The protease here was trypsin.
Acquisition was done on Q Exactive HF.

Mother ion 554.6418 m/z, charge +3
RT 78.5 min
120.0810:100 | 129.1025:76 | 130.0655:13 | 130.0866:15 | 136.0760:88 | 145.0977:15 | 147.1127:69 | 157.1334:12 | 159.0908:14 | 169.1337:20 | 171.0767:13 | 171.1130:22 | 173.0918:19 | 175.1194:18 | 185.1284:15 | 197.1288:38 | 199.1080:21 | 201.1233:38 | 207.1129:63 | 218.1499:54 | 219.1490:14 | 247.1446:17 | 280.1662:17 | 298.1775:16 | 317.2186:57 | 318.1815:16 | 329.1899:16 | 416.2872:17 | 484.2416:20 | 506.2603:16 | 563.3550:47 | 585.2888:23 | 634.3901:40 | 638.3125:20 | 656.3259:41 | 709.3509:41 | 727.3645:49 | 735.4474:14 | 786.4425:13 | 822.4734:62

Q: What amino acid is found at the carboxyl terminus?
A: K (lysine).

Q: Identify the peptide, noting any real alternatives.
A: {"TPVTADAALSTAFVVAK": "very strong, 99%"}

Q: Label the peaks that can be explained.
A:
120.0810 → Imm-F
129.1025 → y1-H2O
130.0866 → y1-NH3
145.0977 → TA-CO internal
147.1127 → y1
157.1334 → AL-CO internal
169.1337 → PV-CO internal
171.1130 → a2
173.0918 → TA internal
185.1284 → AL internal
197.1288 → PV internal
199.1080 → b2
201.1233 → y2-NH3
218.1499 → y2
219.1490 → FV-CO internal
247.1446 → FV internal
280.1662 → b3-H2O
298.1775 → b3
317.2186 → y3
318.1815 → AFV internal
416.2872 → y4
484.2416 → PVTAD internal
563.3550 → y5
585.2888 → b6
634.3901 → y6
638.3125 → b7-H2O
656.3259 → b7
709.3509 → b8-H2O
727.3645 → b8
735.4474 → y7
822.4734 → y8

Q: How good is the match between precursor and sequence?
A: Using the theoretical m/z of 554.6418, one obtains an error of 0.0 ppm.